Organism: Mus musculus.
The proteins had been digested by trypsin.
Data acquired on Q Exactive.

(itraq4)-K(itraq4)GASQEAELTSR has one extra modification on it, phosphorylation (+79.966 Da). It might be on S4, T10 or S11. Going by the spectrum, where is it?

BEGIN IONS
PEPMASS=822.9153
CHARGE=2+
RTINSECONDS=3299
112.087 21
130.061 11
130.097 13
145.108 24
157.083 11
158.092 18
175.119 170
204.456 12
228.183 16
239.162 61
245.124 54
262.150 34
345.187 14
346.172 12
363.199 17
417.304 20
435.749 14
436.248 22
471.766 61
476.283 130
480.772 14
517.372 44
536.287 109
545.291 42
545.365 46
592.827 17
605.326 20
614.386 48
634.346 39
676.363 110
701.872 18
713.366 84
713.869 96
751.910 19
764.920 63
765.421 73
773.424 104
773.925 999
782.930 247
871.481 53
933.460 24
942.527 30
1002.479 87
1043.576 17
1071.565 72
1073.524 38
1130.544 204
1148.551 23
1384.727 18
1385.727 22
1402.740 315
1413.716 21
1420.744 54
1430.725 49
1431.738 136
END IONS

S4 bears the modification, and the peptide is (itraq4)-K(itraq4)GAS(ph)QEAELTSR. A fit to y4 at 476.283, y6 at 676.363 and y8 at 933.460 is obtained with S4 and not with T10. Take y2 at 262.150, y4 at 476.283 and y6 at 676.363: this evidence fits S4 and not S11.

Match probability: 0.99
Fragment matches: 112.09 imm(R-NH3); 145.11 cleaved tag; 158.09 y1-NH3; 175.12 y1; 245.12 y2-NH3; 262.15 y2; 345.19 y3-H2O; 346.17 y3-NH3; 363.20 y3; 417.30 b1; 436.25 b6-H3PO4(2+); 471.77 b7-H3PO4(2+); 476.28 y4; 517.37 a3; 536.29 b8-H3PO4(2+); 545.37 b3; 592.83 b9-H3PO4(2+); 605.33 y5; 614.39 b4-H3PO4; 676.36 y6; 773.93 parent-H3PO4(2+); 871.48 b6-H3PO4; 933.46 y8; 942.53 b7-H3PO4; 1002.48 y9-H3PO4; 1071.57 b8-H3PO4; 1073.52 y10-H3PO4; 1130.54 y11-H3PO4